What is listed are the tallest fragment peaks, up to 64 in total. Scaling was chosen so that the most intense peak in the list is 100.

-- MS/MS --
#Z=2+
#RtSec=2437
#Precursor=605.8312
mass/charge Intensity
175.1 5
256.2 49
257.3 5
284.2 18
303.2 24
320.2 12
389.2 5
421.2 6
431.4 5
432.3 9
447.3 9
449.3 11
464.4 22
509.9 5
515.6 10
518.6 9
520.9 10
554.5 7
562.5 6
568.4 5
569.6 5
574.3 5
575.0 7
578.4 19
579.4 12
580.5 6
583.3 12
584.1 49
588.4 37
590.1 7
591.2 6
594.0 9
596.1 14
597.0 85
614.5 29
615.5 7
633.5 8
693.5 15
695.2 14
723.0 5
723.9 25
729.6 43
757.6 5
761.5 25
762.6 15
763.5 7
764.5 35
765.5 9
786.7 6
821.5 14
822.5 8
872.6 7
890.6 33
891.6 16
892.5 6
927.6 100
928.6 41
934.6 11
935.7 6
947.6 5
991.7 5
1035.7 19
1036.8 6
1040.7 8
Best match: (+57.02)-ILYADFKQR (0.80)
Identified fragments: 175.1 y1 | 256.2 a2 | 284.2 b2 | 303.2 y2 | 431.4 y3 | 447.3 b3 | 464.4 y7++ | 520.9 y8++ | 578.4 y4 | 597.0 precursor-H2O++ | 633.5 b5 | 693.5 y5 | 764.5 y6 | 765.5 y6 13C | 890.6 b7-H2O | 891.6 b7-H2O 13C | 927.6 y7 | 928.6 y7 13C | 1040.7 y8

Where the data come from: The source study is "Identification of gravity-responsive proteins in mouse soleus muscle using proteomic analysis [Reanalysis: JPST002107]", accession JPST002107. Organism of origin: Mus musculus. Proteins were digested with trypsin. Instrument = LTQ Orbitrap Elite; fragmentation = CID. Fragment tolerance: 0.5 m/z.